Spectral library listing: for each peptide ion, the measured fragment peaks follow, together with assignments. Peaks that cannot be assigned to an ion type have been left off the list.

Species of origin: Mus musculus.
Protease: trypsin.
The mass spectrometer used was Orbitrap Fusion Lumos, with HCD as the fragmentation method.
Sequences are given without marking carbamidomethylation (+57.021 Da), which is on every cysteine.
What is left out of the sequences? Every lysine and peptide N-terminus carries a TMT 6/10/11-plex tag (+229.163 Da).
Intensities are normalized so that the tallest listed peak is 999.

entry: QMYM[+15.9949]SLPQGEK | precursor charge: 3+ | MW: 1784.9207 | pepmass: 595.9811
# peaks
• 136.076:178 imm Y
• 198.124:49 internal PQ-CO
• 226.119:116 internal PQ
• 230.170:294 intact tag
• 283.140:24 internal PQG
• 330.234:35 a1
• 336.698:85 y4-H2O++
• 358.229:265 b1
• 376.276:331 y1
• 385.717:91 y5-NH3++
• 394.230:142 y5++
• 461.275:53 a2
• 487.308:26 y2-H2O
• 489.270:599 b2
• 505.319:87 y2
• 562.340:725 y3
• 624.338:159 a3
• 652.333:739 b3
• 672.388:47 y4-H2O
• 673.373:195 y4-NH3
• 690.399:258 y4
• 735.371:210 b4-CH4SO
• 769.440:44 y5-H2O
• 787.452:999 y5
• 799.368:295 b4
• 822.402:315 b5-CH4SO
• 858.406:109 a5
• 868.390:280 b5-H2O
• 886.400:418 b5
• 935.486:51 b6-CH4SO
• 971.489:81 a6
• 981.474:26 b6-H2O
• 999.484:60 b6
Confidence in the match: confident

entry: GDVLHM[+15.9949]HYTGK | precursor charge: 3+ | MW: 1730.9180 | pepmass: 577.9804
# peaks
• 136.076:66 imm Y
• 230.170:249 intact tag
• 257.107:39 internal HM[+15.9949]-CO
• 273.134:117 internal HY-CO
• 285.101:74 internal HM[+15.9949]
• 301.129:104 internal HY
• 376.219:254 b5++
• 376.276:157 y1
• 402.218:442 b2
• 408.732:30 y5-H2O++
• 417.737:225 y5++
• 433.297:421 y2
• 449.736:102 b6++
• 473.292:107 a3
• 501.287:501 b3
• 516.334:36 y3-H2O
• 534.345:932 y3
• 586.376:161 a4
• 614.371:999 b4
• 679.398:53 y4-H2O
• 697.408:742 y4
• 723.434:216 a5
• 751.430:415 b5
• 816.454:30 y5-H2O
• 834.466:425 y5
• 898.464:50 b6
• 917.503:83 y6-CH4SO
Confidence in the match: confident

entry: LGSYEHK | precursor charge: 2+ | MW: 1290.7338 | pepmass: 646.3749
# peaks
• 136.076:151 imm Y
• 230.170:999 intact tag
• 315.259:109 a1
• 343.255:74 b1
• 376.276:519 y1
• 487.308:50 b3
• 513.335:201 y2
• 622.376:79 a4
• 642.379:65 y3
• 650.372:73 b4
• 751.419:41 a5
• 779.414:215 b5
• 805.441:40 y4
• 888.476:47 a6
• 916.473:108 b6
• 949.495:86 y6
Confidence in the match: confident

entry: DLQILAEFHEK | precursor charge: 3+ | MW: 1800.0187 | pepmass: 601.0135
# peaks
• 120.081:226 imm F
• 201.087:28 internal AE
• 230.170:231 intact tag
• 257.140:42 internal FH-CO
• 267.109:54 internal HE
• 285.135:85 internal FH
• 321.692:338 y3++
• 345.197:115 b1
• 376.276:522 y1
• 395.226:83 y4++
• 396.166:28 internal EFH-H2O
• 414.178:45 internal EFH
• 430.287:39 a2
• 450.743:27 y5-H2O++
• 458.281:152 b2
• 487.308:93 y2-H2O
• 495.267:30 y6++
• 505.319:751 y2
• 558.345:107 a3
• 586.340:999 b3
• 642.378:420 y3
• 671.430:125 a4
• 699.424:869 b4
• 784.513:51 a5
• 789.446:173 y4
• 812.508:449 b5
• 855.550:31 a6
• 883.545:326 b6
• 900.479:30 y5-H2O
• 918.488:109 y5
• 984.593:40 a7
• 989.525:179 y6
• 1012.588:465 b7
• 1102.610:61 y7
• 1131.663:38 a8
• 1159.654:99 b8
Confidence in the match: confident

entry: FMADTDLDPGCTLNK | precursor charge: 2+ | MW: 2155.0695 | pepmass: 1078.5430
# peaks
• 120.081:54 imm F
• 230.170:999 intact tag
• 349.244:130 a1
• 376.276:450 y1
• 377.239:283 b1
• 480.285:71 a2
• 490.319:198 y2
• 508.280:214 b2
• 579.316:97 b3
• 603.403:72 y3
• 694.344:344 b4
• 704.451:94 y4
• 767.396:44 a5
• 795.393:46 b5
• 892.406:46 b6-H2O
• 910.419:341 b6
• 921.501:47 y6
• 1000.543:61 y7-H2O
• 1018.556:720 y7
• 1023.501:53 b7
• 1133.590:56 y8
• 1138.530:478 b8
• 1139.533:517 b8 iso1
Confidence in the match: confident

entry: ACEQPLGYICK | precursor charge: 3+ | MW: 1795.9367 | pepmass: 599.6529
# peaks
• 136.076:276 imm Y
• 183.149:117 internal PL-CO
• 193.097:30 internal GY-CO
• 211.144:39 internal PL
• 221.092:14 internal GY
• 230.170:193 intact tag
• 268.166:73 internal PLG
• 268.657:25 y2++
• 273.213:24 a1
• 301.208:69 b1
• 325.199:13 y3++
• 376.276:292 y1
• 433.243:31 a2
• 461.239:242 b2
• 536.307:800 y2
• 562.286:90 a3
• 590.281:345 b3
• 649.391:289 y3
• 690.345:209 a4
• 700.328:22 b4-H2O
• 701.314:27 b4-NH3
• 718.340:999 b4
• 812.454:94 y4
• 815.392:52 b5
• 869.476:361 y5
• 900.484:55 a6
• 928.481:117 b6
• 957.501:16 a7
• 968.471:30 b7-NH3
• 982.559:45 y6
• 985.498:269 b7
• 1079.612:39 y7
• 1120.566:58 a8
• 1148.560:45 b8
Confidence in the match: confident